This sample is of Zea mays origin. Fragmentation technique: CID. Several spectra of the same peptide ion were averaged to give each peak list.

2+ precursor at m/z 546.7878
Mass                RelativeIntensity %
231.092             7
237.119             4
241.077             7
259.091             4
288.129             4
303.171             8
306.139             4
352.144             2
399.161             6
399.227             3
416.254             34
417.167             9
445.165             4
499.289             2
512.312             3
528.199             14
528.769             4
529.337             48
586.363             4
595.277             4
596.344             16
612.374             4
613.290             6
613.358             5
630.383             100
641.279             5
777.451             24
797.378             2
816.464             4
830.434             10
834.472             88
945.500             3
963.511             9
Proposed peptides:
1. EEGFTLLQR: 0.99
Mods: none; Cleavages seen: 7 of 8
Fragment ions: {"a2": 231.092, "b2-18": 241.077, "b2": 259.091, "internal-GFT-18": 288.129, "y2": 303.171, "internal-GFT": 306.139, "y3-17": 399.227, "y3": 416.254, "b4-18": 445.165, "y4-17": 512.312, "y4": 529.337, "y5-18": 612.374, "y5-17": 613.358, "y5": 630.383, "y6": 777.451, "y7-18": 816.464, "y7": 834.472, "y8-18": 945.500, "y8": 963.511}